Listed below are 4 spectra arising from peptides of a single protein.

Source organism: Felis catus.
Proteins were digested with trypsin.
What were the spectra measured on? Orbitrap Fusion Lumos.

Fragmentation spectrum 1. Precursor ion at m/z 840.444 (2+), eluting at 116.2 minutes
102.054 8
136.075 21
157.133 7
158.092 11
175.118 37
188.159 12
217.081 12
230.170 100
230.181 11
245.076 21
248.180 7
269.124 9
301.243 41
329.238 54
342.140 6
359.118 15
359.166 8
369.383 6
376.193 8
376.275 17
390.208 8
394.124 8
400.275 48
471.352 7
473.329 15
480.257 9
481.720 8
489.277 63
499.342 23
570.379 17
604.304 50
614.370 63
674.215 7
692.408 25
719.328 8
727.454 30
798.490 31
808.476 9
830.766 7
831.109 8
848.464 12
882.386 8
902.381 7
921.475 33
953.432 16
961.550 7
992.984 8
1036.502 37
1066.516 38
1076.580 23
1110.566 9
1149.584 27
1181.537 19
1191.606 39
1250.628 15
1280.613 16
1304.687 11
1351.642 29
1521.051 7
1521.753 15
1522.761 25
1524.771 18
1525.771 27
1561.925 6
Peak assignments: 175.118 (y1); 376.193 (y3); 489.277 (y4); 604.304 (y5); 719.328 (y6); 882.386 (y7); 953.432 (y8); 1066.516 (y9); 1181.537 (y10); 1280.613 (y11); 1351.642 (y12); 329.238 (b1); 400.275 (b2); 499.342 (b3); 614.370 (b4); 727.454 (b5); 798.490 (b6); 961.550 (b7); 1076.580 (b8); 1191.606 (b9); 1304.687 (b10); 158.092 (y1-NH3); 359.166 (y3-NH3); 301.243 (a1); 471.352 (a3); 394.124 (int YDD); 136.075 (imm. Y); 230.170 (intact tag)
Match: [+229.1629]-VAVDLAYDDISNR, very high, 99%

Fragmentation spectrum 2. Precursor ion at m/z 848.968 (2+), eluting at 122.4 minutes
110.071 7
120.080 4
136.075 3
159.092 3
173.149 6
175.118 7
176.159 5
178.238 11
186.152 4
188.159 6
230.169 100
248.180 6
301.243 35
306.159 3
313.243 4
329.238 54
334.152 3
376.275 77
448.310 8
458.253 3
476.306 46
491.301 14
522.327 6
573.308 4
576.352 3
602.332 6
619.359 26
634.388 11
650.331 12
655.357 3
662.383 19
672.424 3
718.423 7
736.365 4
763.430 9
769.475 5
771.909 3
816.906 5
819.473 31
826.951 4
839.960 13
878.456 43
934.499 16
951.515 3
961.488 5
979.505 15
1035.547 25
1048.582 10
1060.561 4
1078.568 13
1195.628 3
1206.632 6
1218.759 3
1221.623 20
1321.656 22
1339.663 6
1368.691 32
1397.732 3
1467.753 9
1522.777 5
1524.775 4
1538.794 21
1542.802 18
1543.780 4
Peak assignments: 376.275 (y1); 491.301 (y2); 619.359 (y3); 718.423 (y4); 819.473 (y5); 934.499 (y6); 1035.547 (y7); 1221.623 (y8); 1368.691 (y9); 329.238 (b1); 476.306 (b2); 662.383 (b3); 763.430 (b4); 878.456 (b5); 979.505 (b6); 1078.568 (b7); 1206.632 (b8); 1321.656 (b9); 602.332 (y3-NH3); 961.488 (b6-H2O); 1060.561 (b7-H2O); 301.243 (a1); 448.310 (a2); 634.388 (a3); 951.515 (a6); 839.960 (parent-H2O++); 306.159 (int FW-CO); 334.152 (int FW); 120.080 (imm. F); 159.092 (imm. W); 230.169 (intact tag)
Match: [+229.1629]-VFWTDTVQDK[+229.1629], very high, 99%

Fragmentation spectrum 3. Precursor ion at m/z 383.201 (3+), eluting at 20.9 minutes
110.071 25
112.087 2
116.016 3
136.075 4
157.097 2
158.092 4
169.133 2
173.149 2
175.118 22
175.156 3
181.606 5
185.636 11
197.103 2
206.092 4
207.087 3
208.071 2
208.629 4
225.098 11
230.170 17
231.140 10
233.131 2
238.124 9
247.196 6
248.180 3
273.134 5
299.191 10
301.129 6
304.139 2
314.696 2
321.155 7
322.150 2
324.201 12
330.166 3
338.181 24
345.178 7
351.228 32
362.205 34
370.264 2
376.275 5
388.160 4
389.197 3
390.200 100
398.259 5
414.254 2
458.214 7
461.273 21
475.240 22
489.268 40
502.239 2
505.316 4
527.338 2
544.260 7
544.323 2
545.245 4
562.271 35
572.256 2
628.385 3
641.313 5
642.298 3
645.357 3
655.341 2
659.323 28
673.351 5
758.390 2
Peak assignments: 175.118 (y1); 338.181 (y2); 475.240 (y3); 238.124 (y3++); 562.271 (y4); 659.323 (y5); 330.166 (y5++); 758.390 (y6); 390.200 (b1); 489.268 (b2); 673.351 (b4); 158.092 (y1-NH3); 321.155 (y2-NH3); 458.214 (y3-NH3); 544.260 (y4-H2O); 545.245 (y4-NH3); 641.313 (y5-H2O); 642.298 (y5-NH3); 655.341 (b4-H2O); 362.205 (a1); 461.273 (a2); 645.357 (a4); 197.103 (int SH-CO); 207.087 (int SH-H2O); 225.098 (int SH); 273.134 (int HY-CO); 301.129 (int HY); 304.139 (int PSH-H2O); 322.150 (int PSH); 388.160 (int SHY); 110.071 (imm. H); 112.087 (imm. R-NH3); 136.075 (imm. Y); 230.170 (intact tag)
Match: [+229.1629]-C[+57.0215]VPSHYR, very high, 99%

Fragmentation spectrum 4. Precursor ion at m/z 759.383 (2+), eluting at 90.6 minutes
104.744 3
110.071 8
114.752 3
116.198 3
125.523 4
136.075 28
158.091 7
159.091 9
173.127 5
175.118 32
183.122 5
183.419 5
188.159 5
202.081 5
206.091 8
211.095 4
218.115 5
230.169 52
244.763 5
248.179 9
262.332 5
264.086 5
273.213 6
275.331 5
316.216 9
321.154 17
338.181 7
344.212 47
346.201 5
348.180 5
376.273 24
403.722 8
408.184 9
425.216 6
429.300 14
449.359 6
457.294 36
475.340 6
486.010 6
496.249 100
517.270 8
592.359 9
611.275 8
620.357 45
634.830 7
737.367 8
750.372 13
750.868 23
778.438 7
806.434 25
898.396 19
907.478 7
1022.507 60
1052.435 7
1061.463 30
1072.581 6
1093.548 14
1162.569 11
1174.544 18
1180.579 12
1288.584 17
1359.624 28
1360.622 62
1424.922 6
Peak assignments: 175.118 (y1); 338.181 (y2); 425.216 (y3); 496.249 (y4); 611.275 (y5); 898.396 (y7); 1061.463 (y8); 1174.544 (y9); 344.212 (b1); 457.294 (b2); 620.357 (b3); 806.434 (b4); 907.478 (b5); 1022.507 (b6); 1093.548 (b7); 1180.579 (b8); 158.091 (y1-NH3); 321.154 (y2-NH3); 408.184 (y3-NH3); 1162.569 (b8-H2O); 316.216 (a1); 429.300 (a2); 592.359 (a3); 778.438 (a4); 750.372 (parent-H2O++); 750.868 (parent-NH3++); 136.075 (imm. Y); 159.091 (imm. W); 230.169 (intact tag)
Match: [+229.1629]-NLYWTDASYR, very high, 99%

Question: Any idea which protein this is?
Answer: EGF-like domain-containing protein (LRP2, A0ABI8A380).